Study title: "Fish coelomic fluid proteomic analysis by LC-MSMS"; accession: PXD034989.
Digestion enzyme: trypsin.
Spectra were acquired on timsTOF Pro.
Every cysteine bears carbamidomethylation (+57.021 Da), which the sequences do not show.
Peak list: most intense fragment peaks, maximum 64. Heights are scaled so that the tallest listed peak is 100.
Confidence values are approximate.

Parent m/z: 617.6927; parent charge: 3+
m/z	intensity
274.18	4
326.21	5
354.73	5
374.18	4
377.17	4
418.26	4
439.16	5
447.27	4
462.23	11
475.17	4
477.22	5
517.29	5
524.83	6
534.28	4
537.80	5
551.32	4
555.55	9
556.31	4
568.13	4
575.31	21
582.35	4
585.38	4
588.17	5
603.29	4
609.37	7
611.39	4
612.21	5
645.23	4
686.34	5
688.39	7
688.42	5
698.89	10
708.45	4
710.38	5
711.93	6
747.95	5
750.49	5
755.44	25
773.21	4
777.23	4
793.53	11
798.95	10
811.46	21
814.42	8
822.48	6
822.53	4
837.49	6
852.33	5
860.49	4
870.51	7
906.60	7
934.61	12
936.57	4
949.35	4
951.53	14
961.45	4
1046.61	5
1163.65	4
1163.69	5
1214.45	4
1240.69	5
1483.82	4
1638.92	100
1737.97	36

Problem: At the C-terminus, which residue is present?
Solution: R, arginine.

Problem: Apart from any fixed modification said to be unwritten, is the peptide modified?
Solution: No, there is none to report.

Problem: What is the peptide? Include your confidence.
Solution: LVELRPLINDLLTEGR
Confidence: 99%

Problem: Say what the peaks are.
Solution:
462.23  y4
575.31  y5
688.39  y6
1240.69  y11
698.89  y12^2+
755.44  y13^2+
1638.92  y14
1737.97  y15
611.39  b5
708.45  b6
354.73  b6^2+
934.61  b8
524.83  b9^2+
1163.69  b10
582.35  b10^2+
811.46  y14-NH3^2+
860.49  y15-H2O^2+

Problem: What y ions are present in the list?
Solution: y4, y5, y6, y11, y12, y13, y14 and y15.

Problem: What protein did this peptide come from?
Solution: Importin N-terminal domain-containing protein (LOC110486198, A0A8C7PG95, Oncorhynchus mykiss), residues 839 to 854; the same sequence is also encoded elsewhere (other genes: 5).